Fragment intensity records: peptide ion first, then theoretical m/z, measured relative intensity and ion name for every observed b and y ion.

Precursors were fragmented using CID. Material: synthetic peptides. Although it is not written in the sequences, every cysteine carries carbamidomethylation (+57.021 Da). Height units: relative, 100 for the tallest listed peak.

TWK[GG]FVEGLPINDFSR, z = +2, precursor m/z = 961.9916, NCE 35
> 409.219 6 y3
> 524.246 3 y4
> 530.272 11 b3
> 574.291 2 y10^2+
> 638.289 8 y5
> 643.351 3 b10^2+
> 677.341 6 b4
> 751.373 1 y6
> 757.886 2 b12^2+
> 776.409 14 b5
> 818.428 28 y13^2+
> 831.420 3 b13^2+
> 848.426 100 y7
> 905.452 22 b6
> 911.468 2 y14^2+
> 1018.532 31 y9
> 1075.557 46 b8
> 1147.574 23 y10
> 1246.643 12 y11
> 1285.694 5 b10
> 1393.711 18 y12
> 1399.737 2 b11
> 1514.764 3 b12
> 1635.849 1 y13
> 1661.832 1 b13
> 1748.864 1 b14

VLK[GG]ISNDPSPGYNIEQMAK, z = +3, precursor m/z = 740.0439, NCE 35
> 213.160 1 b2
> 349.190 3 y3
> 442.745 1 b7^2+
> 455.298 14 b3
> 477.249 4 y4
> 498.745 1 y8^2+
> 527.255 2 y9^2+
> 534.788 7 b9^2+
> 568.382 14 b4
> 575.782 100 y10^2+
> 583.314 1 b10^2+
> 606.292 15 y5
> 611.825 4 b11^2+
> 619.298 4 y11^2+
> 655.414 5 b5
> 667.824 25 y12^2+
> 693.357 9 b12^2+
> 719.376 11 y6
> 725.338 7 y13^2+
> 750.378 1 b13^2+
> 769.457 6 b6
> 782.359 4 y14^2+
> 806.920 7 b14^2+
> 825.875 24 y15^2+
> 833.419 14 y7
> 871.441 3 b15^2+
> 882.417 21 y16^2+
> 884.484 19 b7
> 935.471 3 b16^2+
> 981.536 3 b8
> 996.482 6 y8
> 1000.991 3 b17^2+
> 1003.486 49 y17^2+
> 1036.510 7 b18^2+
> 1053.503 6 y9
> 1060.028 3 y18^2+
> 1068.568 40 b9
> 1150.556 16 y10
> 1237.588 1 y11
> 1334.641 2 y12

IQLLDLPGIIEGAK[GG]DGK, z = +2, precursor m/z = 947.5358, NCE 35
> 319.161 1 y3
> 355.234 7 b3
> 468.318 3 b4
> 561.299 4 y4
> 583.345 14 b5
> 599.825 2 y11^2+
> 632.336 2 y5
> 656.367 2 y12^2+
> 689.358 11 y6
> 696.429 14 b6
> 713.880 1 y13^2+
> 770.422 2 y14^2+
> 818.400 11 y7
> 826.965 15 y15^2+
> 850.503 3 b8
> 874.483 1 b16^2+
> 890.994 5 y16^2+
> 931.484 17 y8
> 963.587 6 b9
> 1044.568 2 y9
> 1076.671 5 b10
> 1101.590 5 y10
> 1198.643 100 y11
> 1205.714 3 b11
> 1311.727 15 y12
> 1333.773 2 b13
> 1426.754 14 y13
> 1539.838 5 y14
> 1575.911 1 b14
> 1652.922 3 y15
> 1690.937 4 b15

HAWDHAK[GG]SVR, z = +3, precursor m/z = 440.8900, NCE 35
> 175.119 7 y1
> 181.113 8 y3^2+
> 209.103 26 b2
> 274.187 4 y2
> 302.182 5 y4^2+
> 324.138 41 b5^2+
> 337.701 29 y5^2+
> 359.656 12 b6^2+
> 361.219 24 y3
> 395.183 3 b3
> 406.230 60 y6^2+
> 463.744 10 y7^2+
> 480.725 9 b7^2+
> 510.210 22 b4
> 524.241 2 b8^2+
> 556.783 46 y8^2+
> 573.776 6 b9^2+
> 592.302 100 y9^2+
> 603.357 36 y4
> 647.268 9 b5
> 674.394 38 y5
> 718.306 2 b6
> 811.453 2 y6
> 926.480 2 y7

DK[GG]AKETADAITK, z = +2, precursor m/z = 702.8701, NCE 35
> 248.160 35 y2
> 358.172 13 b2
> 360.200 5 y7^2+
> 361.245 9 y3
> 394.201 3 b6^2+
> 424.722 1 y8^2+
> 429.209 30 b3
> 429.719 4 b7^2+
> 432.282 72 y4
> 487.233 8 b8^2+
> 488.769 2 y9^2+
> 522.751 23 b9^2+
> 547.309 10 y5
> 557.304 9 b4
> 579.293 10 b10^2+
> 618.346 13 y6
> 629.817 27 b11^2+
> 645.357 100 y11^2+
> 686.347 18 b5
> 719.393 22 y7
> 787.394 9 b6
> 848.436 41 y8
> 858.432 18 b7
> 973.458 70 b8
> 976.531 42 y9
> 1044.496 26 b9
> 1047.568 51 y10
> 1157.580 62 b10
> 1258.627 21 b11

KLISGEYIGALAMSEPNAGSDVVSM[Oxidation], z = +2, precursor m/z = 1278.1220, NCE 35
> 451.222 2 y4
> 499.324 1 b5
> 628.366 5 b6
> 653.281 3 y6
> 710.303 6 y7
> 781.340 6 y8
> 782.408 2 b15^2+
> 791.430 13 b7
> 887.956 2 b17^2+
> 895.383 2 y9
> 904.514 38 b8
> 923.474 2 b18^2+
> 961.535 7 b9
> 992.435 100 y10
> 995.501 2 b20^2+
> 1032.572 25 b10
> 1053.015 4 b21^2+
> 1102.549 10 b22^2+
> 1121.478 15 y11
> 1145.656 56 b11
> 1152.083 18 b23^2+
> 1195.599 11 b24^2+
> 1208.510 36 y12
> 1216.694 52 b12
> 1339.550 24 y13
> 1347.734 55 b13
> 1410.588 31 y14
> 1434.766 26 b14
> 1523.672 12 y15
> 1563.809 82 b15
> 1594.709 3 y16
> 1651.730 20 y17
> 1660.861 1 b16
> 1764.814 5 y18
> 1774.904 5 b17
> 1845.942 10 b18
> 1902.963 2 b19
> 1927.878 2 y19
> 1989.995 3 b20

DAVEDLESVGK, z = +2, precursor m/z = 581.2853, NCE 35
> 187.071 12 b2
> 204.134 14 y2
> 286.140 22 b3
> 303.203 5 y3
> 390.235 22 y4
> 415.182 12 b4
> 488.253 54 y9^2+
> 519.277 17 y5
> 523.772 1 y10^2+
> 530.209 5 b5
> 632.361 10 y6
> 643.293 10 b6
> 747.388 36 y7
> 772.336 17 b7
> 859.368 7 b8
> 876.431 100 y8
> 958.436 11 b9
> 975.499 23 y9
> 1015.458 4 b10

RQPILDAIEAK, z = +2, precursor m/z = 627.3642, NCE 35
> 218.150 24 y2
> 285.167 5 b2
> 304.698 1 b5^2+
> 347.193 9 y3
> 362.211 2 b6^2+
> 382.220 2 b3
> 397.730 11 b7^2+
> 454.272 10 b8^2+
> 460.277 4 y4
> 495.304 9 b4
> 518.793 9 b9^2+
> 531.314 61 y5
> 549.314 2 y10^2+
> 554.311 3 b10^2+
> 608.388 13 b5
> 646.341 6 y6
> 723.415 84 b6
> 759.425 4 y7
> 794.452 41 b7
> 907.536 44 b8
> 969.562 9 y9
> 1036.579 100 b9
> 1097.620 8 y10
> 1107.616 39 b10